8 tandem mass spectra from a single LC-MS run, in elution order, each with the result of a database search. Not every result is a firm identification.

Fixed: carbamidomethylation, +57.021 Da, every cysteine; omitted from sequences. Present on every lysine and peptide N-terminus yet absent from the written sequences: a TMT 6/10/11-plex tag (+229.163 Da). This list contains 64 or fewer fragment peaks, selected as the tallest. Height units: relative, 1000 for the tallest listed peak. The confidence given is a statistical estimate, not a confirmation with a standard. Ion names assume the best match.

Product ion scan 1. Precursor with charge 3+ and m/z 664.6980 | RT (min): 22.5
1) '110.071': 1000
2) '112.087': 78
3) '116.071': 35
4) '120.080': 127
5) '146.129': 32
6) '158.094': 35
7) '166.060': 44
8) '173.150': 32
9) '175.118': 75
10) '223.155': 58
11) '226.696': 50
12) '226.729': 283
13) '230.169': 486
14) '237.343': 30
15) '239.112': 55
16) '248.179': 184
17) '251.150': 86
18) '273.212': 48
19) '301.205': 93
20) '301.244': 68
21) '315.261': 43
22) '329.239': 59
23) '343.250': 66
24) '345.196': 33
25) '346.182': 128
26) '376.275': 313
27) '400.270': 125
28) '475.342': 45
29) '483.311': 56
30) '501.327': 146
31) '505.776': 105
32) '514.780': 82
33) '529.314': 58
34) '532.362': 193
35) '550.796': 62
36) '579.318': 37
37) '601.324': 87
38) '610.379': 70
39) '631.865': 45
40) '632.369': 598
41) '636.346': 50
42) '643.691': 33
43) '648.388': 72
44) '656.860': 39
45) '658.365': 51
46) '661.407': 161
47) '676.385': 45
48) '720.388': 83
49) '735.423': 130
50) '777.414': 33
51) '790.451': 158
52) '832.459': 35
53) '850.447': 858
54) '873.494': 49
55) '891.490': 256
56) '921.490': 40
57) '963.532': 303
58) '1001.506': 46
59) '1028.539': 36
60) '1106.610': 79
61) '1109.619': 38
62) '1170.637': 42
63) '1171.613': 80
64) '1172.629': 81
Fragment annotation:
376.275,y1
475.342,y2
532.362,y3
661.407,y4
790.451,y5
891.490,y6
1028.539,y7
514.780,y7^2
301.205,b1
400.270,b2
501.327,b3
648.388,b4
735.423,b5
850.447,b6
963.532,b7
550.796,b8^2
601.324,b9^2
873.494,y6-H2O
505.776,y7-H2O^2
483.311,b3-H2O
273.212,a1
658.365,precursor-H2O^3
223.155,LH-CO internal
239.112,HT internal
251.150,LH internal
110.071,Imm-H
120.080,Imm-F
230.169,cleaved tag
Proposed peptides:
* AVTFSDLHTEEGVK as its M+1 isotope - 0.99
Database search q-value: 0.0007

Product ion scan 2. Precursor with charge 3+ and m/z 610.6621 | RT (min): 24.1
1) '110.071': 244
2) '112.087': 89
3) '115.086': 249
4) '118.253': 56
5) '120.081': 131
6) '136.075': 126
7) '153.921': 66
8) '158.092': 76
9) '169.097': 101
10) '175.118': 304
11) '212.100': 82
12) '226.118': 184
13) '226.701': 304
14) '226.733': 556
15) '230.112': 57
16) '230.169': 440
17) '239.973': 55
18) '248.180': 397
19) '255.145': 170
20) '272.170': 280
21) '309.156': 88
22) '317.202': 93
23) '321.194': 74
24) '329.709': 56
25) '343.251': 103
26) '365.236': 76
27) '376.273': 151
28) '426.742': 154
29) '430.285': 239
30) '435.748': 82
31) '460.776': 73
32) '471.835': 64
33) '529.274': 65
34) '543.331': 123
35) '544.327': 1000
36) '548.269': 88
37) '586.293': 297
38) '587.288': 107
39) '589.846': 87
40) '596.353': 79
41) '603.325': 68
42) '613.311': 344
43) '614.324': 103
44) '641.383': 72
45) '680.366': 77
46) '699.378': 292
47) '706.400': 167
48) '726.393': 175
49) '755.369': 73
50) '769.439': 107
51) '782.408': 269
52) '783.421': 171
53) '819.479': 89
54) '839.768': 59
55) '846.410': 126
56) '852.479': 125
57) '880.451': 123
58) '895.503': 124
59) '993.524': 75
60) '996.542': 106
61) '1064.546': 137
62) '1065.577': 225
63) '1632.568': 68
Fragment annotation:
175.118,y1
272.170,y2
529.274,y4
586.293,y5
699.378,y6
846.410,y7
317.202,b1
430.285,b2
544.327,b3
641.383,b4
769.439,b5
158.092,y1-NH3
255.145,y2-NH3
782.408,y7-CH4SO
895.503,y8-CH4SO
996.542,y9-CH4SO
852.479,b6-H2O
587.288,PQTIM[+15.9949] internal
112.087,Imm-R-NH3
230.169,cleaved tag
783.421,y7-CH4SO+i
Proposed peptides:
* SINPQTIM[+15.9949]LGQEPR as its M+1 isotope - 0.99
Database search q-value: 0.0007

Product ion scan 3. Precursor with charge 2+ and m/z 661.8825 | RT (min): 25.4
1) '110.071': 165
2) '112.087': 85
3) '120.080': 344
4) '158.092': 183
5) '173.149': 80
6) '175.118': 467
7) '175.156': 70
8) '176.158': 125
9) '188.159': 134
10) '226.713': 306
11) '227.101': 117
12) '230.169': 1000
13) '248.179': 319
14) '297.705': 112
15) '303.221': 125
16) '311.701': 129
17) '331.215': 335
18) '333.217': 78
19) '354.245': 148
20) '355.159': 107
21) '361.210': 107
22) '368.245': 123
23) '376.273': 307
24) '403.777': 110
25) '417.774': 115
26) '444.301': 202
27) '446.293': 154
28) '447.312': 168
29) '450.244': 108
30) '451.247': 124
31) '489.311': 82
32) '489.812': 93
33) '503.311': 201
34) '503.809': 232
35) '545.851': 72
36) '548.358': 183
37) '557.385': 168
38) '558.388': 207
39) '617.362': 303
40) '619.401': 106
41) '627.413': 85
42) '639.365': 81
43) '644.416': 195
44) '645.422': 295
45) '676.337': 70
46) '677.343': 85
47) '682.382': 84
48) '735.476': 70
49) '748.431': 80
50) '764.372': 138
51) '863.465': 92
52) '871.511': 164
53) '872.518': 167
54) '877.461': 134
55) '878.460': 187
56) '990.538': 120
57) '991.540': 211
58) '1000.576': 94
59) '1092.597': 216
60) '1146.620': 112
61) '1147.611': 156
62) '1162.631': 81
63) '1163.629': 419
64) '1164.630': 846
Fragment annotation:
175.118,y1
450.244,y3
676.337,y5
331.215,b1
444.301,b2
557.385,b3
644.416,b4
158.092,y1-NH3
303.221,a1
112.087,Imm-R-NH3
120.080,Imm-F
230.169,cleaved tag
558.388,b3+i
645.422,b4+i
677.343,y5+i
Proposed peptides:
* TILSPEQFR as its M+3 isotope - 0.99
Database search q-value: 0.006

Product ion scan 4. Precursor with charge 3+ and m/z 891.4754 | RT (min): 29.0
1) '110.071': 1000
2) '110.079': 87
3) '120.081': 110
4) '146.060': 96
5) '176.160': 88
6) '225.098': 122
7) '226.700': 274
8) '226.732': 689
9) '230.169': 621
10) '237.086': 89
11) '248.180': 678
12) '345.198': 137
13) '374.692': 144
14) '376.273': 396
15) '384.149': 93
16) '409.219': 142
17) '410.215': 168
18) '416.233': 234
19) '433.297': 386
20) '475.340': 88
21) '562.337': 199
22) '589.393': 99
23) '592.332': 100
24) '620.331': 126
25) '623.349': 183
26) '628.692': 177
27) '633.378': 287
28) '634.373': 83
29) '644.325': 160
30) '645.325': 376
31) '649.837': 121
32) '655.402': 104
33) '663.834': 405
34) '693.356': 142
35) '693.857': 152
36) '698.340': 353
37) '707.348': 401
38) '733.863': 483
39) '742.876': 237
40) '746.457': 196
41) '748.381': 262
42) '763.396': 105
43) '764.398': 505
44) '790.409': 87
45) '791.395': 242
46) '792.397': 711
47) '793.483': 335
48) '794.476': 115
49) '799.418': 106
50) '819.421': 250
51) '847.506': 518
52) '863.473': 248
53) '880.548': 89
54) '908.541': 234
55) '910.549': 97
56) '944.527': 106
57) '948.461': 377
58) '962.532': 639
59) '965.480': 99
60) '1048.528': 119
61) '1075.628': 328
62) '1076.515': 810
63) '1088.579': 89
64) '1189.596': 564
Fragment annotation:
376.273,y1
433.297,y2
562.337,y3
633.378,y4
746.457,y5
847.506,y6
962.532,y7
1075.628,y8
620.331,b3
748.381,b4
819.421,b5
948.461,b6
1076.515,b7
1189.596,b8
663.834,b9^2
707.348,b10^2
742.876,b11^2
799.418,b12^2
944.527,y7-H2O
698.340,b10-H2O^2
733.863,b11-H2O^2
790.409,b12-H2O^2
592.332,a3
1048.528,a7
225.098,HS internal
409.219,IHSA internal
110.071,Imm-H
120.081,Imm-F
230.169,cleaved tag
634.373,y4+i
Proposed peptides:
* FNEQAEQIHSAIIN[+0.9840]TIAEGK - 0.99
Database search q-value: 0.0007

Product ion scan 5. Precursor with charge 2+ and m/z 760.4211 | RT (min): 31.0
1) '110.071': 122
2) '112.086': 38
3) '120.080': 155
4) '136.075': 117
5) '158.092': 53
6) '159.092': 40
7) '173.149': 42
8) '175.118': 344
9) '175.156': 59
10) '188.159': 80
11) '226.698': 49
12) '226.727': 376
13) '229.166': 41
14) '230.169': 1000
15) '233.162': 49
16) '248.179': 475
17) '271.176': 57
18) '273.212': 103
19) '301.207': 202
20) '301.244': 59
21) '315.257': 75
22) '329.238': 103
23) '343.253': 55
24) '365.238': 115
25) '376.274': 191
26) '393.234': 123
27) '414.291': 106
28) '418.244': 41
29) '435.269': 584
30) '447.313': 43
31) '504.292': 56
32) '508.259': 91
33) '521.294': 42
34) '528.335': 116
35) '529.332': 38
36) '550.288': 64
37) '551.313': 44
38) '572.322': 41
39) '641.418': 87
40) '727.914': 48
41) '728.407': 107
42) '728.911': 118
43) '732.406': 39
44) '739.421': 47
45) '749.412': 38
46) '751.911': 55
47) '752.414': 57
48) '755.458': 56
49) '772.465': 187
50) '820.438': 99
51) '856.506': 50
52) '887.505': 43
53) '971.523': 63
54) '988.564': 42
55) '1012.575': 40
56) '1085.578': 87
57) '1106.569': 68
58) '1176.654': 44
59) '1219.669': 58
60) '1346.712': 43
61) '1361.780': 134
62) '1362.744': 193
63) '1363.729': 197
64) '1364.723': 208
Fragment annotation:
175.118,y1
435.269,y3
550.288,y4
1106.569,y9
301.207,b1
414.291,b2
528.335,b3
641.418,b4
755.458,b5
856.506,b6
1085.578,b8
158.092,y1-NH3
271.176,y2-NH3
418.244,y3-NH3
273.212,a1
751.911,precursor-NH3^2
112.086,Imm-R-NH3
120.080,Imm-F
230.169,cleaved tag
529.332,b3+i
752.414,precursor-NH3^2+i
Proposed peptides:
* AINLNTNN[+0.9840]FIR - 0.98
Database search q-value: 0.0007

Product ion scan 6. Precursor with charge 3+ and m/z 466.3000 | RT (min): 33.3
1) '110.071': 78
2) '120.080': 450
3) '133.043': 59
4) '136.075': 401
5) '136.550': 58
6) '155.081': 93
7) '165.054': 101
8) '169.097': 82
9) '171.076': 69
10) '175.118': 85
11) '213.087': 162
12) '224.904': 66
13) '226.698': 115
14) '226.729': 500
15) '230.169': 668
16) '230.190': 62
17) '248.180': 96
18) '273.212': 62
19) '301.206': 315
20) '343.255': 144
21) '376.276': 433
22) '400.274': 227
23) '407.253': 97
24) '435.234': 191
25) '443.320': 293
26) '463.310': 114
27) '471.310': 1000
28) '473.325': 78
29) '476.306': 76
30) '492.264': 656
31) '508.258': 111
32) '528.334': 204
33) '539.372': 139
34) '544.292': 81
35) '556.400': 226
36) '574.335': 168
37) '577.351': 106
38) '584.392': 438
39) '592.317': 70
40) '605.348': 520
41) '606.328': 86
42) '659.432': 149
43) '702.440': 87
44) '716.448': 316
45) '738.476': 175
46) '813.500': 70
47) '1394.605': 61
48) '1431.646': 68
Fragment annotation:
376.276,y1
463.310,y2
659.432,y4
716.448,y5
813.500,y6
407.253,y6^2
343.255,b1
400.274,b2
471.310,b3
584.392,b4
738.476,b6
528.334,y3-H2O
443.320,a3
556.400,a4
230.169,cleaved tag
Proposed peptides:
* LGALPGLT[-18.0106]SK - 0.85
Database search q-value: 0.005

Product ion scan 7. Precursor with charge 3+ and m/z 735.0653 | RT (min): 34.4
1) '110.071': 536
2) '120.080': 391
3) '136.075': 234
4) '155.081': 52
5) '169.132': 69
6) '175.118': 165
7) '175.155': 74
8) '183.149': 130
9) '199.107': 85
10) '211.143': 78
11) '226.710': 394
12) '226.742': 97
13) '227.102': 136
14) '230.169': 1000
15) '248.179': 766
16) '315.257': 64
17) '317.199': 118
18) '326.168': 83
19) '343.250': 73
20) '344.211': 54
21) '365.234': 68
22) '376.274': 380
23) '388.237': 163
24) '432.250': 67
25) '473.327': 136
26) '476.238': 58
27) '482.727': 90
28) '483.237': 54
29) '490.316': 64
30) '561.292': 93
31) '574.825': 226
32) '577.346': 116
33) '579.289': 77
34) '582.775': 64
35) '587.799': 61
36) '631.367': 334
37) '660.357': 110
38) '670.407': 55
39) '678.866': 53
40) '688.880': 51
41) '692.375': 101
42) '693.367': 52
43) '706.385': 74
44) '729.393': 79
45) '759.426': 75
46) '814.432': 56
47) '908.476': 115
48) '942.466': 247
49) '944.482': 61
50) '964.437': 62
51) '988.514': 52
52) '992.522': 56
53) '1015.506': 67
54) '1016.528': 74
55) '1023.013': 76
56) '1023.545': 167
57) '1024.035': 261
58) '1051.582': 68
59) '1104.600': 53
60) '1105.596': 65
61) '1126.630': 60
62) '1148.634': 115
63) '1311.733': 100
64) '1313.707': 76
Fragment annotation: none made
Proposed peptides: no peptide assigned

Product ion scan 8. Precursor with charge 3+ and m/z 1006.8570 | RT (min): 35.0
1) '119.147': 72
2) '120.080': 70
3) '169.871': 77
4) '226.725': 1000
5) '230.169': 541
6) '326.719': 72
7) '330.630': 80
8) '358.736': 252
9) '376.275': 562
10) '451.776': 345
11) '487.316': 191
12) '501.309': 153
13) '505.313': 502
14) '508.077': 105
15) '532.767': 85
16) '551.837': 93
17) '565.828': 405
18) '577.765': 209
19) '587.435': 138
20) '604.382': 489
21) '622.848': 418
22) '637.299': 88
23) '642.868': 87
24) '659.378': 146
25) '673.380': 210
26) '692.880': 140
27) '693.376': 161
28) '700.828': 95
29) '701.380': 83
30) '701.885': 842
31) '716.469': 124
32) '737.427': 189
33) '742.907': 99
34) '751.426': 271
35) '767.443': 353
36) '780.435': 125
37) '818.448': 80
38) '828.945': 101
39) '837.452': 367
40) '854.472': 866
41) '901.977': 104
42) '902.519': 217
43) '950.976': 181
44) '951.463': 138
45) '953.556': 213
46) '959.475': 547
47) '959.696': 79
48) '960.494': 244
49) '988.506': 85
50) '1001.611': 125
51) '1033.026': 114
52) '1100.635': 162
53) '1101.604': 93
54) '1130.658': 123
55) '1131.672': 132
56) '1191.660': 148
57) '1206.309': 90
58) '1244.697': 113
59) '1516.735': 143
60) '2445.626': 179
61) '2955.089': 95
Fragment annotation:
376.275,y1
505.313,y2
604.382,y3
767.443,y4
854.472,y5
953.556,y6
1100.635,y7
1516.735,y11
587.435,b1
716.469,b2
358.736,b2^2
902.519,b3
451.776,b3^2
1001.611,b4
501.309,b4^2
1130.658,b5
565.828,b5^2
1244.697,b6
622.848,b6^2
673.380,b7^2
701.885,b8^2
751.426,b9^2
837.452,b11^2
901.977,b12^2
959.475,b13^2
1033.026,b14^2
487.316,y2-H2O
692.880,b8-H2O^2
693.376,b8-NH3^2
742.907,b9-NH3^2
828.945,b11-NH3^2
950.976,b13-NH3^2
120.080,Imm-F
230.169,cleaved tag
951.463,b13-NH3^2+i
1131.672,b5+i
Proposed peptides:
* KEWVENTGVGDEDFVSYVEK as its M+1 isotope - 0.99
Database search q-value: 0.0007

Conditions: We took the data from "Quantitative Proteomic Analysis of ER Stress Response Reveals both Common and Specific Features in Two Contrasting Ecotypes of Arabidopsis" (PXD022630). The specimen is from Arabidopsis thaliana. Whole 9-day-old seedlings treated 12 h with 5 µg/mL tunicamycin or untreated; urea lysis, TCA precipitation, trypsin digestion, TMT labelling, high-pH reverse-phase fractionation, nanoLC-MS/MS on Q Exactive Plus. The sample: material: whole seedlings. The proteins underwent trypsin digestion. For these spectra the fragmentation method was HCD.